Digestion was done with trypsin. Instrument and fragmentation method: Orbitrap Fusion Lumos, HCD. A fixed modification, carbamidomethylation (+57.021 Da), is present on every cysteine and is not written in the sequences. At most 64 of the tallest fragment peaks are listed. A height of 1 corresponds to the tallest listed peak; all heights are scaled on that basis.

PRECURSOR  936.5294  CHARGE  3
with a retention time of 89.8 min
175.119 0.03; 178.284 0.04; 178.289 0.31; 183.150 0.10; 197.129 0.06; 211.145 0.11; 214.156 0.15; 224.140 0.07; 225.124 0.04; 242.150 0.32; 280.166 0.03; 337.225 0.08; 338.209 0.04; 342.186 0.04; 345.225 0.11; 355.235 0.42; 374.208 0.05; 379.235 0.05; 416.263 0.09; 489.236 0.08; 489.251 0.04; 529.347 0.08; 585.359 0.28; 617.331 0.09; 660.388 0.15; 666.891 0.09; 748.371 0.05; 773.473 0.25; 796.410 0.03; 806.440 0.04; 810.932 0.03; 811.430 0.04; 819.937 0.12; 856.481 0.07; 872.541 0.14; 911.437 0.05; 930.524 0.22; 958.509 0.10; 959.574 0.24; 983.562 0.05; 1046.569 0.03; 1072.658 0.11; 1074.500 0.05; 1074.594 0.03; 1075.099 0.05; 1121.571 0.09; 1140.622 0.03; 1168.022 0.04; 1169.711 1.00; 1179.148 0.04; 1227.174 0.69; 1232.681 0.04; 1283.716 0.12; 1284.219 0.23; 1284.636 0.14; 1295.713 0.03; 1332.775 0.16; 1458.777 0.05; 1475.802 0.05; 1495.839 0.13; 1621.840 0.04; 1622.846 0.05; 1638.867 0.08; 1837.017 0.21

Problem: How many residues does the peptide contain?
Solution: A total of 24 residues.

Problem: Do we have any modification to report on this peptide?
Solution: No.

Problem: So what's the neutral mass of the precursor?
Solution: Multiplying (m/z − 1.00728) by 3 gives a neutral mass of 2806.566 Da.

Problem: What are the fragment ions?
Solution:
y1 175.119
int. LP-CO 183.150
int. LP 211.145
a2 214.156
b2-H2O 224.140
b2-NH3 225.124
b2 242.150
b3-H2O 337.225
b3-NH3 338.209
int. PMI 342.186
y3 345.225
b3 355.235
int. PIY 374.208
y4 416.263
int. PIYD 489.236
y5 529.347
y11(2+) 585.359
int. PIYDK 617.331
y6 660.388
y12(2+) 666.891
y7 773.473
b13-H2O(2+) 810.932
b13-NH3(2+) 811.430
b13(2+) 819.937
y8 872.541
prec-H2O(3+) 930.524
y9 959.574
y10 1072.658
b18(2+) 1074.594
b18(2+)+i 1075.099
y11 1169.711
y21(2+) 1227.174
y22(2+) 1283.716
y22(2+)+i 1284.219
b11-NH3 1295.713
y12 1332.775
b12-NH3 1458.777
b12 1475.802
y13 1495.839
b13-NH3 1621.840
b13-NH3+i 1622.846
b13 1638.867
y16 1837.017

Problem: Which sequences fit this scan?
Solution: QLLPIYDKPMIYYPLSVLMLAGIR - near certain